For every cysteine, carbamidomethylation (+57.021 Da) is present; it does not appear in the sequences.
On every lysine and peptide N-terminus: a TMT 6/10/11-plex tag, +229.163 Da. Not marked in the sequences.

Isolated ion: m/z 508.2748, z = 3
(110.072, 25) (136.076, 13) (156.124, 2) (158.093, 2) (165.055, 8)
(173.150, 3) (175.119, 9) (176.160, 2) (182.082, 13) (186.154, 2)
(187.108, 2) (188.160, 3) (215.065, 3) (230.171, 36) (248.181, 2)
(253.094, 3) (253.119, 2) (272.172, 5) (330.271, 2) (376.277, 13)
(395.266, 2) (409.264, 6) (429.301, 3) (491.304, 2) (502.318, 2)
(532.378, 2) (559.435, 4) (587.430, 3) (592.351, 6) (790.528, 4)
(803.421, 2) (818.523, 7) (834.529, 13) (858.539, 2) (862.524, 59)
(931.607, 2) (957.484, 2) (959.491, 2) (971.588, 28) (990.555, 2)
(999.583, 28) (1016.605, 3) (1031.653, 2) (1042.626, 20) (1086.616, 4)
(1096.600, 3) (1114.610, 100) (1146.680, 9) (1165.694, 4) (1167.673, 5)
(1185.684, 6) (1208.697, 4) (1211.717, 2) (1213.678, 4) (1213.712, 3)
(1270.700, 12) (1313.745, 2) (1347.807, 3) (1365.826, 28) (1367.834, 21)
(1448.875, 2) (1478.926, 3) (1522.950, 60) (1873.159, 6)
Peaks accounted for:
y1+ +Y	182.082
y2+ +A	253.119
b4+	862.524
b5+ +H	999.583
b6+ +D	1114.610
b7+ +V	1213.678
b8+ +G	1270.700
b6-H2O+	1096.600
a4+	834.529
a5+	971.588
a6+	1086.616
a7+	1185.684
int HD	253.094
int SGK	502.318
H immonium	110.072
Y immonium	136.076
intact tag	230.171
Peptide candidates:
1. MSGKHDVGAY 98%
PTMs: only the fixed ones | Formula: C61[13C]8H109N15[15N]2O19S | Intensity explained: 55% | Backbone bonds with an ion: 6 of 9 | Organism: Homo sapiens | Cleavage: one end was not made by the enzyme | Order not fixed by the main ion series: M1-K4

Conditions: The sample was prepared from Homo sapiens. Recorded for this sample: strain: iPSC line with NKX2-1 GFP and SFTPC tdTomato reporters; material: iPSC-derived alveolar epithelial type 2 cells; genotype: doxycycline-inducible KRAS G12D in AAVS1; extract: whole proteome; tmt mix: doxycycline vs vehicle. The enzyme used for digestion was trypsin. Mass spectrometer: Q Exactive HF-X. Where isotope peaks gave a fragment's charge, it was converted to its singly charged m/z.